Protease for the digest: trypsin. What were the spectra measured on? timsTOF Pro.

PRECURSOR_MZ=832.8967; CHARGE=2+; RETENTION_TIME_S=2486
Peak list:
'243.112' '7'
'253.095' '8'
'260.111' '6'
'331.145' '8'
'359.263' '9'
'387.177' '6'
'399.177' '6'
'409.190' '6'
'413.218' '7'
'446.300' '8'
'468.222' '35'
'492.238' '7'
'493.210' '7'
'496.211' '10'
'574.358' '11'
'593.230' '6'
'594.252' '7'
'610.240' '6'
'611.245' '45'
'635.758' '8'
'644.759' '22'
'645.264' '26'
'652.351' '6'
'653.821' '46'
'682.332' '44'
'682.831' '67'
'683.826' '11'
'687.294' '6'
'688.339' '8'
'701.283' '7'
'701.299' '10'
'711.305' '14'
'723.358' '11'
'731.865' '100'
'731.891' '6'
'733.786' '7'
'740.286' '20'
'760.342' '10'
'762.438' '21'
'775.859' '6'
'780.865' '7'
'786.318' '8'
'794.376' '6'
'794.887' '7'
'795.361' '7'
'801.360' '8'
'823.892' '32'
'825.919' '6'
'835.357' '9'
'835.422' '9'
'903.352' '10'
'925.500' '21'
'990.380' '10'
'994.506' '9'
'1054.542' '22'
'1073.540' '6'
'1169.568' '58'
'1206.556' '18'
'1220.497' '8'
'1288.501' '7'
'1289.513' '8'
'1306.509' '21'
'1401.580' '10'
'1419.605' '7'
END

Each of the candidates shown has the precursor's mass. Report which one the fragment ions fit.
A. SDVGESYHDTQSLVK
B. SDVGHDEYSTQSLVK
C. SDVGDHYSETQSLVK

Best fit: B

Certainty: 0.99
Peak assignments: y3 +LVK = 359.263 | y4 +S = 446.300 | y5 +Q = 574.358 | y7 +ST = 762.438 | y8 +Y = 925.500 | y9 +E = 1054.542 | y10 +D = 1169.568 | y11^2 +H = 653.821 | y12^2 +G = 682.332 | y13^2 +V = 731.865 | b5 = 496.211 | b6 +D = 611.245 | b7 +E = 740.286 | b8 +Y = 903.352 | b9 +S = 990.380 | b11^2 +TQ = 610.240 | b12 +S = 1306.509 | b13 +L = 1419.605 | y13-17^2 = 723.358 | y14-17^2 = 780.865 | b6-18 = 593.230 | b12-18 = 1288.501 | b12-17 = 1289.513 | b12-18^2 = 644.759 | b13-18 = 1401.580 | b13-18^2 = 701.299 | a5 = 468.222 | p-18^2 = 823.892 | HD internal = 253.095 | b12-18^2 M+1 = 645.264 | y12^2 M+1 = 682.831